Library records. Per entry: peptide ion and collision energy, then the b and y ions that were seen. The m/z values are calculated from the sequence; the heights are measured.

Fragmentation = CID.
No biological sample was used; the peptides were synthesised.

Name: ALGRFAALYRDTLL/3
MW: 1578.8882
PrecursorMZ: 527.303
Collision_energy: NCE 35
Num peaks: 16
245.1860 2 y2
344.2005 2 b7++
390.7162 1 y6++
400.7425 7 b8++
447.2582 4 y7++
461.2606 2 y4
482.7767 4 y8++
518.2953 3 y9++
560.3247 3 b10++
617.3617 3 y5
668.3621 26 b12++
669.8801 4 y11++
687.3937 3 b7
698.3908 5 y12++
724.9041 100 b13++
780.4250 6 y6

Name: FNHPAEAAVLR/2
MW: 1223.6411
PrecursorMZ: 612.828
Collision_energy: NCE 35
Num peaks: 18
262.1186 2 b2
288.2030 3 y2
387.2714 4 y3
399.1775 32 b3
413.7427 7 y8++
458.3085 1 y4
482.2722 55 y9++
529.3456 5 y5
539.2936 5 y10++
567.2674 1 b5
658.3882 3 y6
696.3100 2 b6
729.4254 7 y7
767.3471 1 b7
826.4781 100 y8
937.4526 2 b9
963.5370 6 y9
1050.5367 3 b10

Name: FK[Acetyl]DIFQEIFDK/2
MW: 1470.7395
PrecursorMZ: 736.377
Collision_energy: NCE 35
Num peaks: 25
262.1397 5 y2
318.1812 28 b2
326.1711 1 y5++
390.2003 2 y6++
409.2082 29 y3
411.2133 4 b6++
433.2082 23 b3
475.7346 3 b7++
520.2766 2 y8++
522.2922 17 y4
546.2922 20 b4
605.8108 6 b9++
651.3348 11 y5
662.8428 22 y10++
693.3607 16 b5
779.3934 23 y6
821.4192 8 b6
926.4618 56 y7
950.4618 9 b7
1039.5459 27 y8
1063.5459 16 b8
1154.5729 100 y9
1210.6143 6 b9
1324.6783 3 y10
1325.6412 11 b10

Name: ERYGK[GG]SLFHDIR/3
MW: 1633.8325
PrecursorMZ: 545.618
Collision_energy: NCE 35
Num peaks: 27
175.1190 5 y1
270.6481 7 y4++
286.1510 3 b2
288.2030 88 y2
344.1823 6 y5++
374.6905 1 b5++
400.7243 2 y6++
403.2299 7 y3
418.2065 1 b6++
444.2403 3 y7++
449.2143 1 b3
474.7485 3 b7++
506.2358 3 b4
540.2889 8 y4
593.8200 3 y9++
616.8122 13 b9++
674.3256 94 b10++
675.3517 100 y10++
687.3573 20 y5
730.8677 2 b11++
748.3737 6 b5
753.4022 1 y11++
800.4413 2 y6
835.4057 2 b6
887.4734 2 y7
948.4897 5 b7
1095.5582 4 b8

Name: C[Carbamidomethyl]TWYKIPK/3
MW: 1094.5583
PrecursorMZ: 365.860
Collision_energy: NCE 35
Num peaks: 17
147.1128 12 y1
179.1284 10 y3++
243.1759 24 y4++
244.1656 78 y2
262.0856 10 b2
324.7076 59 y5++
357.2496 41 y3
417.7473 100 y6++
426.7073 10 b6++
448.1649 12 b3
468.2711 67 y7++
475.2336 18 b7++
485.3446 14 y4
611.2283 10 b4
648.4079 8 y5
739.3232 10 b5
852.4073 10 b6